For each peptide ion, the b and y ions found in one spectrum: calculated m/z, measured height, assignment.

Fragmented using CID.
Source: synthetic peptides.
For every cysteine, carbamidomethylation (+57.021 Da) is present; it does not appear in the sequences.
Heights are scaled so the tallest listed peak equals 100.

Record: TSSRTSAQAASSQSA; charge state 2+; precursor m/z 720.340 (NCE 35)
[675.816] 100.0 b14++
[890.433] 43.0 b9
[632.300] 40.0 b13++
[961.470] 29.0 b10
[550.247] 28.0 y6
[691.337] 23.0 b7
[819.396] 22.0 b8
[1048.502] 20.0 b11
[749.342] 15.0 y8
[533.268] 12.0 b5
[1135.534] 9.0 b12
[621.284] 8.0 y7
[626.300] 8.0 y13++
[820.380] 8.0 y9
[620.300] 7.0 b6
[392.178] 6.0 y4
[479.210] 6.0 y5
[524.755] 6.0 b11++
[907.412] 5.0 y10
[432.220] 3.0 b4
[305.146] 2.0 y3
[1263.592] 2.0 b13

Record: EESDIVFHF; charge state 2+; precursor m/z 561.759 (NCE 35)
[549.282] 100.0 y4
[450.214] 53.0 y3
[662.366] 11.0 y5
[303.145] 10.0 y2
[864.425] 9.0 y7
[479.219] 8.0 b8++
[432.716] 4.0 y7++
[777.393] 3.0 y6
[166.086] 2.0 y1
[259.092] 2.0 b2
[461.151] 2.0 b4
[574.235] 2.0 b5
[673.304] 2.0 b6
[957.431] 2.0 b8

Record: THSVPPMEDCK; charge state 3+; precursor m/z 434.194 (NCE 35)
[310.164] 100.0 b6++
[422.170] 80.3 y3
[551.213] 80.3 y4
[425.214] 78.8 b4
[522.267] 43.9 b5
[682.253] 34.8 y5
[375.684] 24.2 b7++
[779.306] 22.7 y6
[261.637] 19.7 b5++
[390.157] 19.7 y6++
[307.143] 13.6 y2
[600.263] 6.1 y10++
[750.360] 6.1 b7
[213.111] 4.5 b4++
[276.110] 4.5 y4++
[438.683] 4.5 y7++
[577.734] 4.5 b10++
[147.113] 3.0 y1
[326.146] 3.0 b3
[341.630] 3.0 y5++
[440.205] 3.0 b8++
[497.719] 3.0 b9++
[531.733] 3.0 y9++
[239.114] 1.5 b2
[488.217] 1.5 y8++

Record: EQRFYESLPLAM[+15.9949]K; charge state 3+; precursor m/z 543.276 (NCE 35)
[575.322] 100.0 y5
[527.254] 53.0 b8++
[288.165] 20.0 y5++
[904.481] 11.0 y8
[452.744] 10.0 y8++
[775.438] 5.0 y7
[427.196] 4.0 b6++
[470.712] 4.0 b7++
[1053.500] 4.0 b8
[344.707] 2.0 y6++
[365.185] 2.0 y3
[388.223] 2.0 y7++
[478.269] 2.0 y4
[534.276] 2.0 y9++
[688.406] 2.0 y6
[724.341] 2.0 b5
[940.416] 2.0 b7
[685.860] 1.0 y11++
[853.384] 1.0 b6

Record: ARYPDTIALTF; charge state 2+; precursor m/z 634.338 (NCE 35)
[551.798] 100.0 b10++
[1001.541] 42.0 b9
[267.134] 25.0 y2
[501.274] 23.0 b9++
[817.420] 17.0 b7
[888.457] 15.0 b8
[451.255] 5.0 y4
[380.218] 4.0 y3
[444.732] 4.0 b8++
[603.289] 3.0 b5
[1102.589] 3.0 b10
[488.262] 2.0 b4
[704.336] 2.0 b6
[1040.530] 2.0 y9
[391.209] 1.0 b3
[877.467] 1.0 y8

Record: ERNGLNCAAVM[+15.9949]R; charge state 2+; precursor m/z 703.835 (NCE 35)
[639.314] 100.0 y11++
[1085.516] 25.3 b10
[1232.551] 18.1 b11
[986.447] 15.7 b9
[1007.476] 15.7 y9
[837.371] 13.3 y7
[1121.519] 12.0 y10
[563.297] 10.8 y5
[286.151] 9.6 b2
[684.342] 9.6 b6
[421.223] 8.4 y3
[616.779] 8.4 b11++
[723.328] 8.4 y6
[422.690] 7.2 b7++
[561.263] 7.2 y10++
[570.299] 7.2 b5
[950.455] 7.2 y8
[457.215] 6.0 b4
[492.260] 6.0 y4
[915.410] 6.0 b8
[400.194] 4.8 b3
[493.727] 4.8 b9++
[322.154] 3.6 y2
[362.167] 3.6 y6++
[475.731] 3.6 y8++
[504.242] 3.6 y9++
[844.373] 3.6 b7
[543.261] 2.4 b10++
[1277.620] 2.4 y11